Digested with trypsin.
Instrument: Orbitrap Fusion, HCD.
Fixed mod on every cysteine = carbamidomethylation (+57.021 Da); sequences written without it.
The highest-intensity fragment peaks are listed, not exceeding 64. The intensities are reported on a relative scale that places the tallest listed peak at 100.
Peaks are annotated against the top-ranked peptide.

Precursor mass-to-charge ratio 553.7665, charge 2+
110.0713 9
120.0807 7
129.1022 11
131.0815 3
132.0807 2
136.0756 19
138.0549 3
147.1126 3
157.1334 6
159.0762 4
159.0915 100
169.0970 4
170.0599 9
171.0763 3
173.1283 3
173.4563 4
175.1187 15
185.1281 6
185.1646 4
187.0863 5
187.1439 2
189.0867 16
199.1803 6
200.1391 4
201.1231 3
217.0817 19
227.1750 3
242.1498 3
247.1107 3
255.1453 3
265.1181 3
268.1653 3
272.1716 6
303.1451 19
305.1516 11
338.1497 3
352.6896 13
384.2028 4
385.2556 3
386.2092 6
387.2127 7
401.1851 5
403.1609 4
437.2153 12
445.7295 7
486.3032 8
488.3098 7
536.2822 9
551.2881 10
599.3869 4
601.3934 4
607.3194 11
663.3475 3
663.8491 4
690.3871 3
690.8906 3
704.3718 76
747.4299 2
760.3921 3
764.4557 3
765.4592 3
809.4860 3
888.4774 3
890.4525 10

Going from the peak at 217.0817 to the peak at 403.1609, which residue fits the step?
Gap: 186.0792 | Match: tryptophan (W) | Residue mass: 186.0793

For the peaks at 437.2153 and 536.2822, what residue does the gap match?
Subtraction gives 99.0669, which matches the residue mass of valine (V) (99.0684).

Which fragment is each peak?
{"y1 +R": 175.12, "y3 +FD": 437.22, "y4 +V": 536.28, "y5 +A": 607.32, "y6 +P": 704.37, "y6++": 352.69, "y7 +W": 890.45, "y7++": 445.73, "b2 +SE": 217.08, "b3 +W": 403.16, "a2": 189.09, "int. PA": 169.10, "int. PAV": 268.17, "imm. F": 120.08, "imm. W": 159.09}

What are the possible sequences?
SEWPAVFDR
Posterior probability: 0.99

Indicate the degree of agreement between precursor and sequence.
The calculated m/z is 553.7669, so the error is -0.7 ppm.

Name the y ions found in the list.
y1, y3, y4, y5, y6 and y7.

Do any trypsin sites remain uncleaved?
No missed sites.

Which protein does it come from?
N5-carboxyaminoimidazole ribonucleotide synthase (purK, P09029), residues 104 to 112.